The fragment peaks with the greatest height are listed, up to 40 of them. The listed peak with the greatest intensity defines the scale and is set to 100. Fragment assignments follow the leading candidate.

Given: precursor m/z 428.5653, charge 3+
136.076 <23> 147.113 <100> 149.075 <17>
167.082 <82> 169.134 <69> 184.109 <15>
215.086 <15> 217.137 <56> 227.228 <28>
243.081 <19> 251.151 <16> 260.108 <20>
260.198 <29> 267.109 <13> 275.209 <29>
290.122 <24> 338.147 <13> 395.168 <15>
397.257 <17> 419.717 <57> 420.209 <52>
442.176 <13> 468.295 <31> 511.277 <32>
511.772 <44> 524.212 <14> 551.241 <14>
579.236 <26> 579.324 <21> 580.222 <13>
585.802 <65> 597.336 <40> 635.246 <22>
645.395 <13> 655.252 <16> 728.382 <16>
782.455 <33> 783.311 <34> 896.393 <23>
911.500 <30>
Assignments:
ion	m/z
y1 +K	147.113
y2 +K	275.209
y5 +EQI	645.395
y6 +H	782.455
y7 +E	911.500
y9^2 +MQ	585.802
b7	896.393
y8-18^2	511.277
y8-17^2	511.772
a2	217.137
int. QEH	395.168
int. QEHE	524.212
Candidate: IMQEHEQIKK (confidence 0.99)
Formula: C55H94N16O17S
Monoisotopic mass: 1282.6704 Da
Backbone bonds with an ion: 7 of 9
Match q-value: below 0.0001
Residues whose order the peaks leave open: M2-Q3, E6-Q7

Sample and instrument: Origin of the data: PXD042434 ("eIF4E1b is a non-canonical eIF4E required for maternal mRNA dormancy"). The origin of the sample is Danio rerio. Proteins were subjected to digestion with trypsin. The spectra were recorded with HCD fragmentation.